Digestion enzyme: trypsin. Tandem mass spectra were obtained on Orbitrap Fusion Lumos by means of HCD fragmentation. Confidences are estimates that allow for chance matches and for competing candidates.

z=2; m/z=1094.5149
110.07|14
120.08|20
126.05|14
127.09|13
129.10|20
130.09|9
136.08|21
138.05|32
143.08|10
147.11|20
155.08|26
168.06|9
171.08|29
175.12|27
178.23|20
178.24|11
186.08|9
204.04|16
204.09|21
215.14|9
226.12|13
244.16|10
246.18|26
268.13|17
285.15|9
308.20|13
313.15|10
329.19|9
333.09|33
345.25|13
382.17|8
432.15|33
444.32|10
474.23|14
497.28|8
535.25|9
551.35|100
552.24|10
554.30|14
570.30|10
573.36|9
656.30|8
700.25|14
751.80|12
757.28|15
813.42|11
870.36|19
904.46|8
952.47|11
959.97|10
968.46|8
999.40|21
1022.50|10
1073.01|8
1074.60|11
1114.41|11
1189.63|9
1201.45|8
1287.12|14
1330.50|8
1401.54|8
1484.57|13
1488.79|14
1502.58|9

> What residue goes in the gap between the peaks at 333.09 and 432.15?
A residue mass of 99.07, that of valine (V), matches the observed gap of 99.06.

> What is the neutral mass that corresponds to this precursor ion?
2187.015 Da, i.e. (m/z − 1.00728) × 2.

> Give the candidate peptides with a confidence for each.
[+43.0058]-C[+57.0215]EVMHGIEDSEATLEVVVK
Confidence: 90%

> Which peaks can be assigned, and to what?
y1 +K 147.11; y2 +V 246.18; y3 +V 345.25; y4 +V 444.32; y5 +E 573.36; y10 1074.60; y11 +D 1189.63; y14 +GIE 1488.79; y15²⁺ +H 813.42; b1 +[+43.0058]-C[+57.0215] 204.04; b2 +E 333.09; b3 +V 432.15; b5 +MH 700.25; b6 +G 757.28; b7 +I 870.36; b8 +E 999.40; b10 +DS 1201.45; b11 +E 1330.50; b12 +A 1401.54; b13 +T 1502.58; b13²⁺ 751.80; y1-H2O 129.10; y1-NH3 130.09; b13-H2O 1484.57; H immonium 110.07

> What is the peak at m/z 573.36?
m/z 573.36: y5, the last 5 residues (EVVVK), charge 1+.

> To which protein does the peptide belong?
Aggrecan core protein (ACAN, P16112), residues 133 to 151.

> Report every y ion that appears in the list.
y1, y2, y3, y4, y5, y10, y11, y14 and y15.

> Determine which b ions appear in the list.
b1, b2, b3, b5, b6, b7, b8, b10, b11, b12 and b13.